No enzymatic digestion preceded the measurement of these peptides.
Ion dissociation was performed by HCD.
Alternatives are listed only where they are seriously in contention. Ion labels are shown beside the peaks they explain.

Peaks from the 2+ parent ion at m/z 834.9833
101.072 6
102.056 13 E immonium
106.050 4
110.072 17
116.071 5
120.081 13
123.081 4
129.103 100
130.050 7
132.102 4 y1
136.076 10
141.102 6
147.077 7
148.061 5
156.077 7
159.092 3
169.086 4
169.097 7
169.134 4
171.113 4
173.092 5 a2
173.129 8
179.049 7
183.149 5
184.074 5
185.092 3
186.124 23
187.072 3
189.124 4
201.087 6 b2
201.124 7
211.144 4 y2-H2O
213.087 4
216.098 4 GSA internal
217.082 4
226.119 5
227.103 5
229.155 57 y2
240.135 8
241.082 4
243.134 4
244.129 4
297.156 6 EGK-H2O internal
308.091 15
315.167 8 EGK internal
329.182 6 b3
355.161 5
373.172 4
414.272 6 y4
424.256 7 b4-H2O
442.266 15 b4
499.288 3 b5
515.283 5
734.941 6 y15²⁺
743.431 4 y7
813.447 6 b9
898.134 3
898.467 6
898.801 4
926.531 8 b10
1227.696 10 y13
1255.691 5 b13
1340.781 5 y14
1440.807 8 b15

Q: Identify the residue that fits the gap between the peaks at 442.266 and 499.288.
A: The gap amounts to 57.022; the matching residue is glycine (G) at residue mass 57.021.

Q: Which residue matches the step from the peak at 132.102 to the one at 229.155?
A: The difference is 97.053, which corresponds to proline (P), residue mass 97.053.

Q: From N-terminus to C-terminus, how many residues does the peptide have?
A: 17 residues long.

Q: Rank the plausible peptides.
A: AEKLGGSAVISLEGKPL
Confidence: 99%
Other candidates: -

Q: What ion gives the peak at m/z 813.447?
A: Identity of m/z 813.447: b9 - the first 9 residues (AEKLGGSAV), charge 1+.

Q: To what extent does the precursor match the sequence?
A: Expected m/z 834.9802; deviation +3.7 ppm.